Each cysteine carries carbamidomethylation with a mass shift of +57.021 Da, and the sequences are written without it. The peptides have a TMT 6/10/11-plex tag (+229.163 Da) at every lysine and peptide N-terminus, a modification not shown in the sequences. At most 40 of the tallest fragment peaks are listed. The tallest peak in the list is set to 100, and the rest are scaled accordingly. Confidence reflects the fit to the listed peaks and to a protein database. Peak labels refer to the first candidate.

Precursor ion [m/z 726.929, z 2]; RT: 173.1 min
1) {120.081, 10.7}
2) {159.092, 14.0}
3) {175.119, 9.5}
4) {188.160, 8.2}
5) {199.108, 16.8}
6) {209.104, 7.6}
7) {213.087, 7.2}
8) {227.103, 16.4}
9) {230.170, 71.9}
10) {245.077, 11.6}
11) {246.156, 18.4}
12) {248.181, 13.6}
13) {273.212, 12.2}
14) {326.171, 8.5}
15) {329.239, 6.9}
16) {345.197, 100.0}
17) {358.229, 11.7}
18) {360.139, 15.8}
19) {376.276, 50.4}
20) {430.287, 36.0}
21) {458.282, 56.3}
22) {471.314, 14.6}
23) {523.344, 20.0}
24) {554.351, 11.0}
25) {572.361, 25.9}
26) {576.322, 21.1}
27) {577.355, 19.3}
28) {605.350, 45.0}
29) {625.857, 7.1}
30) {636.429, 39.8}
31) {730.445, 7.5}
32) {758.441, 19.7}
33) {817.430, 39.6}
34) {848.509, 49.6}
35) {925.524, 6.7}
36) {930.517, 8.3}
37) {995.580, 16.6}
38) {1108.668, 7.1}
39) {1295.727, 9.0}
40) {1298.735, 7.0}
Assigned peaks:
m/z 120.081: imm F
m/z 213.087: internal PD
m/z 230.170: whole tag
m/z 326.171: internal PDL
m/z 345.197: b1
m/z 376.276: y1
m/z 430.287: a2
m/z 458.282: b2
m/z 523.344: y2
m/z 577.355: a3
m/z 605.350: b3
m/z 636.429: y3
m/z 817.430: b5
m/z 848.509: y5
m/z 930.517: b6
m/z 995.580: y6
m/z 1108.668: y7
Leading candidate: DIFPDLFK, probability 99%
Mods: only the fixed ones; Molecular formula: C65[13C]8H111N11[15N]2O17; Calculated mass: 1451.8430 Da; Bonds covered: 6 of 7; Protein's organism: Homo sapiens; Order not fixed by the main ion series: P4-D5

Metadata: Taxon: Homo sapiens. Sample conditions: material: lung tissue; clinical group: never-smoker lung adenocarcinoma without EGFR or ALK alteration; extract: tryptic peptides, high-pH reversed-phase fraction, global proteome; fraction: 12. Enzyme used for proteolysis: trypsin. How were the spectra acquired? On Q Exactive, using HCD.